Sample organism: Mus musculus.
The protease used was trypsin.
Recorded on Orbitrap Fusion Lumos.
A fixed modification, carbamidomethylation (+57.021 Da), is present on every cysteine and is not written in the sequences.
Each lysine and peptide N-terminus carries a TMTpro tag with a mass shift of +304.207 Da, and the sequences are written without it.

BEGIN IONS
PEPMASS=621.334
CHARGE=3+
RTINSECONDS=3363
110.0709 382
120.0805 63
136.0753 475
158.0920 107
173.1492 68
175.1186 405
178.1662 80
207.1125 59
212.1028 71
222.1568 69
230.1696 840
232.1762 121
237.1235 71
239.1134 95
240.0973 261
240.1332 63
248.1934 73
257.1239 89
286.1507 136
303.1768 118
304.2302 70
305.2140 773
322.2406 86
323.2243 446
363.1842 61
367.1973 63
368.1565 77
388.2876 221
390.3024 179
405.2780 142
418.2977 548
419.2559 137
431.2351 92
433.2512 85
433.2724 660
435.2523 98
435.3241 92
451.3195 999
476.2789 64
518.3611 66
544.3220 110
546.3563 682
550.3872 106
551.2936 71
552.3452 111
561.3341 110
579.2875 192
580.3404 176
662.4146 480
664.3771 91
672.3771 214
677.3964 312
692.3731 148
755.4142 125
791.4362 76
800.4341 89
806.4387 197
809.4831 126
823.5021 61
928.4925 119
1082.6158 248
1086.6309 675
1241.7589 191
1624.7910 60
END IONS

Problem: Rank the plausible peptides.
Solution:
  LQMEQQQQLQQR (99%)

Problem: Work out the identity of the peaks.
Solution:
  158.0920 y1-NH3
  175.1186 y1
  286.1507 y2-NH3
  303.1768 y2
  305.2140 cleaved tag
  390.3024 a1
  418.2977 b1
  431.2351 y3
  518.3611 a2
  544.3220 y4
  546.3563 b2
  672.3771 y5
  677.3964 b3
  800.4341 y6
  806.4387 b4
  928.4925 y7

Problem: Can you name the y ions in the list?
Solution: y1, y2, y3, y4, y5, y6 and y7.

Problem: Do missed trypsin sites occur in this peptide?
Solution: No, none.